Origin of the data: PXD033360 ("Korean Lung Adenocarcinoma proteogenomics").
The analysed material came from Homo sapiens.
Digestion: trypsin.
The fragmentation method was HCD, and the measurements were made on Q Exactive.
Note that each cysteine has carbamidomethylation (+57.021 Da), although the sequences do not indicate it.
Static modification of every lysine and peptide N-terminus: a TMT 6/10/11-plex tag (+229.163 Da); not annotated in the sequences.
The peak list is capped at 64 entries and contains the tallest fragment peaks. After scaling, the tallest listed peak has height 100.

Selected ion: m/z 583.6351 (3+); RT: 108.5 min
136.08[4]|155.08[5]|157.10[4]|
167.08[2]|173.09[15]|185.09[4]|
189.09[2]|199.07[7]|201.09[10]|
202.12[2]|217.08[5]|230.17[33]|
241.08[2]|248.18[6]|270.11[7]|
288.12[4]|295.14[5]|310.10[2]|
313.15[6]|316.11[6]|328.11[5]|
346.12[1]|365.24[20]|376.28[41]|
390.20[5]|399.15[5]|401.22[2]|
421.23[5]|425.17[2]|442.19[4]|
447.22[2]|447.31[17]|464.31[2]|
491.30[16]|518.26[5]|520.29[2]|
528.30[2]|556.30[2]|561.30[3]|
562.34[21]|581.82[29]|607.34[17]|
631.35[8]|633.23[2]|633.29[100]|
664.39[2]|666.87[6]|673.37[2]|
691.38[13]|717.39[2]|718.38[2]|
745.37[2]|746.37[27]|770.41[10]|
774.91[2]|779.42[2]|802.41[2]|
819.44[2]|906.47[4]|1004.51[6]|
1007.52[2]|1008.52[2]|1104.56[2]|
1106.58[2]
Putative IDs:
- CGADIPSQEADK - 0.99
Modified residues: only the fixed ones
Chemical formula: C67[13C]8H123N17[15N]2O26S
Theoretical neutral mass: 1747.8816 Da
Precursor error: +1.0 ppm
Source protein: Interferon-induced GTP-binding protein Mx2 (MX2, P20592)
Taxon: Homo sapiens
Residues the ladder does not order: none
Identified fragments:
157.10  PS-CO internal
167.08  PS-H2O internal
173.09  EA-CO internal
185.09  PS internal
201.09  EA internal
230.17  intact tag
295.14  PSQ-H2O internal
313.15  PSQ internal
316.11  EAD internal
376.28  y1+
390.20  b1+
401.22  y5-H2O++
442.19  PSQE internal
447.22  b2+
491.30  y2+
518.26  b3+
562.34  y3+
633.29  b4+
673.37  y4-H2O+
691.38  y4+
718.38  a5+
746.37  b5+
802.41  y5-NH3+
819.44  y5+
906.47  y6+